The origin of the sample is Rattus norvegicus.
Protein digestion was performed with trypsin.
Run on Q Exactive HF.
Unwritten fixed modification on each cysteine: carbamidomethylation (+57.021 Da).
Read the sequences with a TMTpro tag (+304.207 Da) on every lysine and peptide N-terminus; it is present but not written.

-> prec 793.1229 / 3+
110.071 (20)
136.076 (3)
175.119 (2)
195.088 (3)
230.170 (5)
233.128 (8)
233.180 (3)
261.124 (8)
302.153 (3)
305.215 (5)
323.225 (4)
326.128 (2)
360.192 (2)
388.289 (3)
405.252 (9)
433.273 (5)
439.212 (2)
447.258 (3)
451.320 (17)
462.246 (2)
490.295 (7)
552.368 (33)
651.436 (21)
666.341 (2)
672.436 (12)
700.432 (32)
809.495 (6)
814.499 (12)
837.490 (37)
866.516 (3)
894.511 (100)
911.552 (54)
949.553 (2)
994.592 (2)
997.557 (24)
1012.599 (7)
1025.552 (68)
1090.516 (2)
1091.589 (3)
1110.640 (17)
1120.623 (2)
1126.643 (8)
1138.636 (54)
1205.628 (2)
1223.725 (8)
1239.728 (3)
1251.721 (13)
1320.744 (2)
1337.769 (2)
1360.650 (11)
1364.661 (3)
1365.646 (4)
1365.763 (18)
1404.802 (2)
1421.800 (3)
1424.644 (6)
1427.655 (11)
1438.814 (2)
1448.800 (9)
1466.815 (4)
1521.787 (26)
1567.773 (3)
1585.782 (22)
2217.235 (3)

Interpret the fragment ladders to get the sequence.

The 3+ precursor ion, m/z 793.1229, has neutral mass 2376.347 Da.

y ladder from the C-terminus, baseline water + proton = 19.018:
y1 451.320: +432.302 = K(+304.21)
y2 552.368: +101.048 = T
y3 651.436: +99.068 = V
y4 814.499: +163.063 = Y
y5 911.552: +97.053 = P
y6 1012.599: +101.047 = T
y7 1126.643: +114.044 = N
y8 1239.728: +113.085 = L/I
How far from the last y ion to MH+? 1137.63 = a stretch that the mass alone does not identify

b ladder, starting at 1.007 for a proton, read from the N-terminus:
b1 433.273: +432.266 = Q with the terminal +304.21
b2 490.295: +57.022 = G
b4 700.432: +210.137 = possibly L/I + P (order not shown)
b5 837.490: +137.058 = H
b6 894.511: +57.021 = G
b7 1025.552: +131.041 = M
b8 1138.636: +113.084 = L/I
b9 1251.721: +113.085 = L/I
b10 1365.763: +114.042 = N
b11 1466.815: +101.052 = T

Reading, N- to C-terminus: QG[gap 210.137]HGMLLNTPYVTK (unresolved stretches are given as masses). Mass does not tell L from I, so L stands for either.

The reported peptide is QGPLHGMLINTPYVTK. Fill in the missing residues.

210.137: PL, 210.137 by calculation
The whole peptide comes to 2376.348 Da, against 2376.347 measured.

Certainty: 99%
Peak labels:
ion	m/z
b6	894.511
b7	1025.552
y5	911.552
b8	1138.636
b5	837.490
y2	552.368
b4	700.432
a7	997.557
y3	651.436
imm(H)	110.071
b10	1365.763
y1	451.320
a8	1110.640
b9	1251.721
y4	814.499
a4	672.436
b11-H2O	1448.800
y7	1126.643
int. PY	261.124
a9	1223.725
int. PY-CO	233.128
y6	1012.599
b2	490.295
a5	809.495
cleaved tag	305.215
b1	433.273
b11	1466.815
a6	866.516
y8	1239.728
int. HG	195.088
imm(Y)	136.076
int. GML	302.153
a10	1337.769
a11	1438.814
int. PYV	360.192
y6-H2O	994.592
int. HGM	326.128
int. LHGM	439.212
b8-H2O	1120.623